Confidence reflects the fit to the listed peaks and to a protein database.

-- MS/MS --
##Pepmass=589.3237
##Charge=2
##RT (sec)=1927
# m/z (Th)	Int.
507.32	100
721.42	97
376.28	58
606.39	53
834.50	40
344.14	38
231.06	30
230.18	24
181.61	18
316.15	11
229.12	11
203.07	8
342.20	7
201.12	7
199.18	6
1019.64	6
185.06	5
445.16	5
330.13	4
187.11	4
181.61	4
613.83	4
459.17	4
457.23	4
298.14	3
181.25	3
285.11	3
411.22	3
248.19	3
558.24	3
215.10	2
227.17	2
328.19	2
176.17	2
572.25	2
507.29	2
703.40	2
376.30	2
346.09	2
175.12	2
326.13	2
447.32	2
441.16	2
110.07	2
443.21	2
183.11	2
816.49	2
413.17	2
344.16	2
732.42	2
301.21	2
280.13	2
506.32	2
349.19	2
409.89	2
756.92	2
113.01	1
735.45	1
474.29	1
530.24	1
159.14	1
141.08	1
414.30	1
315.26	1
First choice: DDIIDVMK(+229.16) (near certain, 99%)
Formula: C48[13C]4H89N10[15N]O17S; Theoretical neutral mass: 1176.6263 Da; Precursor error: +5.5 ppm; Protein: DNA-directed RNA polymerase subunit beta (rpoB, P0A8V4); Organism: Escherichia coli
Peak annotations:
187.11 internal-DV-CO
199.18 internal-II-CO
201.12 internal-DI-CO
203.07 a2
215.10 internal-DV
227.17 internal-II
229.12 internal-DI
231.06 b2
316.15 a3
326.13 b3-H2O
328.19 internal-IDV
342.20 internal-DII
344.14 b3
376.28 y1
457.23 b4
474.29 y6++
507.32 y2
572.25 b5
606.39 y3
703.40 y4-H2O
721.42 y4
816.49 y5-H2O
834.50 y5

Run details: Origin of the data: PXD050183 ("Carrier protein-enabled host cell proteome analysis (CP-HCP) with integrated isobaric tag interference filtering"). The specimen is from Escherichia coli. Sample details: strain: DH5-alpha; material: cell lysate digest; medium: LB broth. For digestion, trypsin was used. Acquisition: HCD on Orbitrap Fusion.